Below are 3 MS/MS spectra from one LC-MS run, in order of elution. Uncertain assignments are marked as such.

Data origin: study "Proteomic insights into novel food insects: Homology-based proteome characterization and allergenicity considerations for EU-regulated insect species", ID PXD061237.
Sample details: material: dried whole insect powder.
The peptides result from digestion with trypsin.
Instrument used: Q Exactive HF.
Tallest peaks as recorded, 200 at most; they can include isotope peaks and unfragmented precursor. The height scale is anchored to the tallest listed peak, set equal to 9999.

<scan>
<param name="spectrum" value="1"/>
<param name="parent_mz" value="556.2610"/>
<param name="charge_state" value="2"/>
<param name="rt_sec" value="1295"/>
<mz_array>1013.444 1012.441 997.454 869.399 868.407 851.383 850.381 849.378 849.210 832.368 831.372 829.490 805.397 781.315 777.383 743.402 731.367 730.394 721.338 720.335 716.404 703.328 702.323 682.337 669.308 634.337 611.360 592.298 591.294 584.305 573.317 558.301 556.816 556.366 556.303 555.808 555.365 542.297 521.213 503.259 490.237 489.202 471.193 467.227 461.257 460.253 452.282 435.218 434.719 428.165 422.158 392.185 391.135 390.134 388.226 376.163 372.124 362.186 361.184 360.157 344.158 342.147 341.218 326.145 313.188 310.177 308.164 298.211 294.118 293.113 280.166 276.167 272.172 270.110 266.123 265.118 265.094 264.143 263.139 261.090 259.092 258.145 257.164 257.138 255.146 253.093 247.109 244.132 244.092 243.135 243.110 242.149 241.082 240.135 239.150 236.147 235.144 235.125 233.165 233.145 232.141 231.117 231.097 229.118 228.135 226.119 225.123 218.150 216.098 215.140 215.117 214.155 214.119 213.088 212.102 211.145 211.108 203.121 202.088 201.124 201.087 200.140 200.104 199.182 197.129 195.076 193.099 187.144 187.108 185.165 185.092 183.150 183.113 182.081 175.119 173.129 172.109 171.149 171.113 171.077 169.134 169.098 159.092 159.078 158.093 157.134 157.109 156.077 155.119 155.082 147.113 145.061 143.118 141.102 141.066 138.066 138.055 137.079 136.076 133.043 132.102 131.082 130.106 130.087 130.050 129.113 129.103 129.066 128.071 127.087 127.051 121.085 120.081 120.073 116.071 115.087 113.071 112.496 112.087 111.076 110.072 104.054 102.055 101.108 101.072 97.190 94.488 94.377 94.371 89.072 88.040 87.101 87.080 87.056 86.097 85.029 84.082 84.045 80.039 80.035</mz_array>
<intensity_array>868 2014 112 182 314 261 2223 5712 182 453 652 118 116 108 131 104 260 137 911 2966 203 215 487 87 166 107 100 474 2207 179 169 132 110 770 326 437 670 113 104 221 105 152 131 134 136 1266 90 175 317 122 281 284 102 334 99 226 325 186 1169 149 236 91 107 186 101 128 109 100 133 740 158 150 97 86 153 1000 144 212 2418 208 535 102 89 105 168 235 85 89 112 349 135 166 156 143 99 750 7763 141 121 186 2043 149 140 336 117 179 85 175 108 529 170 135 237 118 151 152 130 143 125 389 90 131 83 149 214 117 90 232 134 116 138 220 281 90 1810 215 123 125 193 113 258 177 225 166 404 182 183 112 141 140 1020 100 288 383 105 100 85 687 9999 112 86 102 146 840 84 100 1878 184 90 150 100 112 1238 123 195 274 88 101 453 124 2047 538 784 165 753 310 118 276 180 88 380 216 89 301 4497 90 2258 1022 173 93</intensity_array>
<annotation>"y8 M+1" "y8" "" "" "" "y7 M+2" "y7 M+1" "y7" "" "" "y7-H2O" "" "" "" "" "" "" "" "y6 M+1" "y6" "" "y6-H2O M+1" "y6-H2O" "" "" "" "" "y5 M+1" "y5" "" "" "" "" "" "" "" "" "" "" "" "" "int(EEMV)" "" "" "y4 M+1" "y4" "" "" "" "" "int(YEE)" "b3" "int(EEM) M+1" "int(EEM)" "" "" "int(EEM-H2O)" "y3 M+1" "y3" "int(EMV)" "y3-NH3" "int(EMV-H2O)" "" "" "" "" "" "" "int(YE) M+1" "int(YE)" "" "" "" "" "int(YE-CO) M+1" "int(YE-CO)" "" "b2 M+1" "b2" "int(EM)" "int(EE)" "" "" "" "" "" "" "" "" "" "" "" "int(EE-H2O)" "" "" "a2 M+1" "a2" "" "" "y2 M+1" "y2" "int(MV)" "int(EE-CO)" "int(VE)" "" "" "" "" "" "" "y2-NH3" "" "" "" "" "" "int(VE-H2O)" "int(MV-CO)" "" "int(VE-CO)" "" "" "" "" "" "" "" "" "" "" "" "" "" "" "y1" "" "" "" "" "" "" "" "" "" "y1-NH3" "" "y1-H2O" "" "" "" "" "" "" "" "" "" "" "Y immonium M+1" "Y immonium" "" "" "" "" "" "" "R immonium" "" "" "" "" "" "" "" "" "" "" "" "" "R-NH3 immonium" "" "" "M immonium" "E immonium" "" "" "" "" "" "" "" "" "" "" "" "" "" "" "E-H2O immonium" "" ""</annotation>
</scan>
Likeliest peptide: VYEEMVEGR 0.99
Modified residues: none
Protein match: Glycerol-3-phosphate dehydrogenase [NAD(+)] (Gpdh, O96558)
Measured neutral mass: 1110.507 Da

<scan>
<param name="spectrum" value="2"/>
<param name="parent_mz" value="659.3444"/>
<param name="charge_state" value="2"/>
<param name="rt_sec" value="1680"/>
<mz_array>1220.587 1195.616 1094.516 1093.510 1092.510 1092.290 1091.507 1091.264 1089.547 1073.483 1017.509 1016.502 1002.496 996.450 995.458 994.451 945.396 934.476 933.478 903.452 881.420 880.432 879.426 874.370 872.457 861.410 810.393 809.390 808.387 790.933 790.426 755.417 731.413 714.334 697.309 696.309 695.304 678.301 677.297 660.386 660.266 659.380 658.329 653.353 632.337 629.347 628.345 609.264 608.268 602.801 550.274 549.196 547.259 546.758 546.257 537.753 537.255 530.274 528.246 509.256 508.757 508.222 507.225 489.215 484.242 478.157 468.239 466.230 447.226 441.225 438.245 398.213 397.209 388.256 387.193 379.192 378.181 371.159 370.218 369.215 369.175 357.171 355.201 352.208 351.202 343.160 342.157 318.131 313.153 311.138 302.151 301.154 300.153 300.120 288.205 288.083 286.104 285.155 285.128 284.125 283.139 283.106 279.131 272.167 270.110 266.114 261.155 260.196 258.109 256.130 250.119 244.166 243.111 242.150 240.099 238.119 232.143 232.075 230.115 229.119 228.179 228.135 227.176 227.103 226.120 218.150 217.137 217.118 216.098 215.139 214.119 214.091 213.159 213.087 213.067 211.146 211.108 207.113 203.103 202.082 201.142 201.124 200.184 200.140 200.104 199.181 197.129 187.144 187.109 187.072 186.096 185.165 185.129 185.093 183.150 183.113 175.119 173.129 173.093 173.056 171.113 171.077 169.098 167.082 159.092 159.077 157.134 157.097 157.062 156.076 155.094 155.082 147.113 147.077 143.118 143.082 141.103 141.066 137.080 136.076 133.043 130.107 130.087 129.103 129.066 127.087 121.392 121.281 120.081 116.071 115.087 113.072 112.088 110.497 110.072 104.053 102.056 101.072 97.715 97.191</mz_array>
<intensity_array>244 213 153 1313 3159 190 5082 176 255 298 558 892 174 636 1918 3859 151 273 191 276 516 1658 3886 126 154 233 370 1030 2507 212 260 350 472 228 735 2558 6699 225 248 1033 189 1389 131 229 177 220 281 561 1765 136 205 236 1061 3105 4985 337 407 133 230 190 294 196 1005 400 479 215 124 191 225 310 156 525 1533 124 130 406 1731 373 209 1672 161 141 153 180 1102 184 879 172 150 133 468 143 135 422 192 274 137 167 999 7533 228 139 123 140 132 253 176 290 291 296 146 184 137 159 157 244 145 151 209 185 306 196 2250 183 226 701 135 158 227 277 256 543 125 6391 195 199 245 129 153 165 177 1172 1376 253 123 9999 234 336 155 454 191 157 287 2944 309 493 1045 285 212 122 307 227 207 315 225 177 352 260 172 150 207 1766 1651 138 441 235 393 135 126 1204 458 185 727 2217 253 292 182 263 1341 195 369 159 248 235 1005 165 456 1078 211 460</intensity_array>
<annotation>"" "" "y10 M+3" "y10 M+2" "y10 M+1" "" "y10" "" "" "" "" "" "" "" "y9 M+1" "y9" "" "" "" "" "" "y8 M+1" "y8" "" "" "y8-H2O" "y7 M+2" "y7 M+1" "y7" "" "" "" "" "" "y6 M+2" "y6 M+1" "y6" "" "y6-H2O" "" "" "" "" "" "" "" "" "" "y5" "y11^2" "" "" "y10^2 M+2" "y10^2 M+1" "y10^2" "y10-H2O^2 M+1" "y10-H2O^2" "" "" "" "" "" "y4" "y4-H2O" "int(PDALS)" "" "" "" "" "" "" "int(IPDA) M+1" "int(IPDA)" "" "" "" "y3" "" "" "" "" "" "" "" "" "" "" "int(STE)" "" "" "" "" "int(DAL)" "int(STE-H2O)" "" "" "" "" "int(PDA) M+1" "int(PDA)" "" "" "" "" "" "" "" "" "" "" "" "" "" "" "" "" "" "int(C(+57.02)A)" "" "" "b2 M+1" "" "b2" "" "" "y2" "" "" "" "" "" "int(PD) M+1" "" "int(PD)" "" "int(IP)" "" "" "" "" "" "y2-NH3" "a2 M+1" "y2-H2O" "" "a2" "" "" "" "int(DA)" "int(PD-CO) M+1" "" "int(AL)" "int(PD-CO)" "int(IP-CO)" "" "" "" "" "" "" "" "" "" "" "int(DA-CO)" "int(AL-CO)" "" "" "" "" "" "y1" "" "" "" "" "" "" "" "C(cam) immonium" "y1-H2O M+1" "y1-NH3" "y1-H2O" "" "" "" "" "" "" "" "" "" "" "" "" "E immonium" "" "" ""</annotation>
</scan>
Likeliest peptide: LIPDALSTEC(+57.02)AK 0.75 / another sequence or form 0.25
Measured neutral mass: 1316.674 Da

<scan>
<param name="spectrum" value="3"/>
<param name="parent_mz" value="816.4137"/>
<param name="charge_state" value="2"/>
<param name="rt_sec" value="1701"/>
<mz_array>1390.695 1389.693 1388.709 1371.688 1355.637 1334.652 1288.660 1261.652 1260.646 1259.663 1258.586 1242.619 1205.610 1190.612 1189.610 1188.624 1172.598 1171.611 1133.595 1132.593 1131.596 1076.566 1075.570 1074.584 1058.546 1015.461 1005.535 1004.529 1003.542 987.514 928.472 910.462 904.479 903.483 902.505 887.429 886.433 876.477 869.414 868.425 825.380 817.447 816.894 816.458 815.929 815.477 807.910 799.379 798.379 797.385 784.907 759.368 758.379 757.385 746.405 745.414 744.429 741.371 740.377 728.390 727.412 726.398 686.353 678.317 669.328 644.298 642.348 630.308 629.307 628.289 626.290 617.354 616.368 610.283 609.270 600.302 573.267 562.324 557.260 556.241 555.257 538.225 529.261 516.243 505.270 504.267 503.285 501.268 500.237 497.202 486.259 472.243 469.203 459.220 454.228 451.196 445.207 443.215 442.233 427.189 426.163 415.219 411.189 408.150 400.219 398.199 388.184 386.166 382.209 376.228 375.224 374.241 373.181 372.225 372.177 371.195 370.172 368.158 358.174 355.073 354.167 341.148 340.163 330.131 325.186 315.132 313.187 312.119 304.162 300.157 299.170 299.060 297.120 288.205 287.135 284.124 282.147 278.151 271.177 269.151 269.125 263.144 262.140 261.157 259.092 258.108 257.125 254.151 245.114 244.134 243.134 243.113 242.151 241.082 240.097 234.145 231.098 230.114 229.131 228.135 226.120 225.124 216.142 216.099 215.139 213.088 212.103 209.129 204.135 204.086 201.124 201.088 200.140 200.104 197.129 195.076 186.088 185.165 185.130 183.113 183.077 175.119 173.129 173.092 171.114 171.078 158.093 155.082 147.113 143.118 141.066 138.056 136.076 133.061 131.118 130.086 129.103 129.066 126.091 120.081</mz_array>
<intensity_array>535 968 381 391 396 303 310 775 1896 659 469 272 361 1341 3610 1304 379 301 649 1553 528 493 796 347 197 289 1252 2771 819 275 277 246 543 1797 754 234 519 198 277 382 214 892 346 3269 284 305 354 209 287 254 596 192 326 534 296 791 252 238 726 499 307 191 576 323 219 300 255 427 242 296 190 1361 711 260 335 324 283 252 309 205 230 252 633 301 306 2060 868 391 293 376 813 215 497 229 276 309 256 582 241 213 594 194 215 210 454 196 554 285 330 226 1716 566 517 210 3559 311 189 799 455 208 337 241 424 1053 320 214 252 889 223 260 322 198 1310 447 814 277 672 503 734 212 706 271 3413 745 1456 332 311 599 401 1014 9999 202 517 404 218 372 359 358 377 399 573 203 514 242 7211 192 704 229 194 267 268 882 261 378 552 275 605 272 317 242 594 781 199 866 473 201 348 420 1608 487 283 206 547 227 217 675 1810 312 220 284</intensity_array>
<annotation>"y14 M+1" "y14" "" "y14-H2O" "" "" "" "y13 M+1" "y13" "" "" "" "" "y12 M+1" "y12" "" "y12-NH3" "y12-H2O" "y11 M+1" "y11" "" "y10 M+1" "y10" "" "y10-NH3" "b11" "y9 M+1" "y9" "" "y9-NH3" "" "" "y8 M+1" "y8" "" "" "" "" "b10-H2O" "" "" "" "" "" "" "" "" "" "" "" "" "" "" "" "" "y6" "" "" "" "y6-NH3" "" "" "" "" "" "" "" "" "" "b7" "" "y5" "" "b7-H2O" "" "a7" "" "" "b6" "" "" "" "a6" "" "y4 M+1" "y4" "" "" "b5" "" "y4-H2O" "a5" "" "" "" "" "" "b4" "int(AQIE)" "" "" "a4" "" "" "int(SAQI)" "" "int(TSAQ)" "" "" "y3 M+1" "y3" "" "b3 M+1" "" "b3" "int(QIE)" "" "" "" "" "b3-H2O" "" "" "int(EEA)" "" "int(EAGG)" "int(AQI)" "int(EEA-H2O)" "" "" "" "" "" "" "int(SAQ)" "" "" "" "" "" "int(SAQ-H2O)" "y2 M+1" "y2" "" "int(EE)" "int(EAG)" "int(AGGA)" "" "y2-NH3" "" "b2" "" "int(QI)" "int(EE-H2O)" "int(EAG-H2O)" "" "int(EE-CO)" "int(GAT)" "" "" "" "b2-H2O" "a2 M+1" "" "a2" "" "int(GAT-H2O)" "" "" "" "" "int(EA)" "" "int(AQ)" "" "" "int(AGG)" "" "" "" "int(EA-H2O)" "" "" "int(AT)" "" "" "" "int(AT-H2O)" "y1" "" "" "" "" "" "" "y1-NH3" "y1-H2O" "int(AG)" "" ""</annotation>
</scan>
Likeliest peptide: LEEAGGATSAQIELN(+0.98)K 0.99
Modified residues: deamidation on N15
Measured neutral mass: 1630.813 Da